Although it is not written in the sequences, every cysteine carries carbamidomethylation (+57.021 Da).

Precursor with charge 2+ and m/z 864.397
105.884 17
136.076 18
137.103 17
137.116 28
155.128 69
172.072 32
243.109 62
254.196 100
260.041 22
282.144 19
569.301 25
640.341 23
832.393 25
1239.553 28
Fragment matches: y1-18 (137.116) | y1 (155.128) | b2 (172.072) | b3 (243.109) | y2 (254.196) | y5 (569.301) | y6 (640.341) | prec-64(2+) (832.393) | y11 (1239.553)
Peptide: GNAM(+15.99)VEEGHFAAEDVK(+8.01) [fairly high]
Modifications: oxidation on M4 and a heavy SILAC label on K16
Molecular formula: C66[13C]6H110N18[15N]2O27S
Calculated mass: 1726.7712 Da
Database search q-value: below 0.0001

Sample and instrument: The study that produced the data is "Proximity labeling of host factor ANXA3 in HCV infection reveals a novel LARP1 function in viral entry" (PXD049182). Sample details: organism: Homo sapiens; hepatitis C virus; strain: Huh7.5; material: cell lysate streptavidin pull-down; extract: biotinylated proteins, streptavidin enrichment, in-gel trypsin digest. enzyme=trypsin. Fragment spectra were generated by HCD and measured on Q Exactive.